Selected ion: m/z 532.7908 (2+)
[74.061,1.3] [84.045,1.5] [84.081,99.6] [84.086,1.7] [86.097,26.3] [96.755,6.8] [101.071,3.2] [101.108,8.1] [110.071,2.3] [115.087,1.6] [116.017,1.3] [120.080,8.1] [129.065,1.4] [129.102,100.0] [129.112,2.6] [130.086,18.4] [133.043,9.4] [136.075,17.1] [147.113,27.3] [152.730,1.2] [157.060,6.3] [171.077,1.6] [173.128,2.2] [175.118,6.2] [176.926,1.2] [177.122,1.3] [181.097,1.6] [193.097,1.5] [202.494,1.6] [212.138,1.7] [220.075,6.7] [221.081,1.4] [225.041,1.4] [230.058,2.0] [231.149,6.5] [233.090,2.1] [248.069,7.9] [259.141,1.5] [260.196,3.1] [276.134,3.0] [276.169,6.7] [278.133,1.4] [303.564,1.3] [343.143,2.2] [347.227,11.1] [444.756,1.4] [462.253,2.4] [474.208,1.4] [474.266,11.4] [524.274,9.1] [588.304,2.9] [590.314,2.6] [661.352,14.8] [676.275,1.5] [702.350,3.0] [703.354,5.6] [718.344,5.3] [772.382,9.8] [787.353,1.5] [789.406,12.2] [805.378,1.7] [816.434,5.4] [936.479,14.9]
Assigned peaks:
  84.05 Q-NH3 immonium
  84.08 K-NH3 immonium
  86.10 L/I immonium
  101.07 Q immonium
  101.11 a1
  120.08 F immonium
  129.10 y1-H2O
  130.09 y1-NH3
  147.11 y1
  259.14 b2-NH3
  260.20 y2
  276.17 b2
  347.23 y3
  462.25 y4
  524.27 parent-NH3++
  590.31 y5
  661.35 y6
  718.34 b6
  772.38 y7-NH3
  789.41 y7
  805.38 b7
  936.48 y8
Likeliest peptide: KFQAQDSLK
How sure: confident
Error: +0.8 ppm | Matched intensity: 73% | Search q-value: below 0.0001 | From protein: Protein kinase domain-containing protein (TRIADDRAFT_22731, B3RRX2) | Precursor neutral mass: 1063.567 Da

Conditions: The biological source of the sample is Trichoplax sp. H2. Experimental condition: material: whole animals. The sample was digested using trypsin. Data were collected with HCD fragmentation on Q Exactive.